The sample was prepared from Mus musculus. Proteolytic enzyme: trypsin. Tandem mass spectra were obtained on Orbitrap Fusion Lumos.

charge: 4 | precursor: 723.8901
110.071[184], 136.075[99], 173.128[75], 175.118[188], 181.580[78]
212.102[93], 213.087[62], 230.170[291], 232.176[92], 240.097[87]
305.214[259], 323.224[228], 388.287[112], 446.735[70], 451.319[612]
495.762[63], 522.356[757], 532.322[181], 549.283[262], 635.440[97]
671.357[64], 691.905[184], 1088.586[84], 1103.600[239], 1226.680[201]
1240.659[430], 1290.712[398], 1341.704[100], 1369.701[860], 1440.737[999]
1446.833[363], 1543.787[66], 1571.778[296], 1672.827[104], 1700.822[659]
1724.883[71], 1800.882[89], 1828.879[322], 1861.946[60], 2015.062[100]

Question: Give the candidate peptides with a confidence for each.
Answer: (+304.21)-EDDRVAIHEAMEQQTISIAK(+304.21) (confident, 99%)

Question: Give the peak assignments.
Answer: 451.319 y1, 522.356 y2, 635.440 y3, 549.283 b2, 495.762 b6++, 1103.600 b7, 1240.659 b8, 1369.701 b9, 1440.737 b10, 1571.778 b11, 1700.822 b12, 1828.879 b13, 1341.704 a9, 1543.787 a11, 1672.827 a12, 1800.882 a13, 110.071 H immonium, 305.214 cleaved tag

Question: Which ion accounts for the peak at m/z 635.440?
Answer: The signal at m/z 635.440 corresponds to y3, namely the last 3 residues (IAK), charge 1+.

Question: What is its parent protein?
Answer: DNA replication licensing factor MCM5 (Mcm5, P49718), residues 452 to 471.

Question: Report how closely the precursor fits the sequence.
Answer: Calculated m/z: 723.8900; error: +0.2 ppm.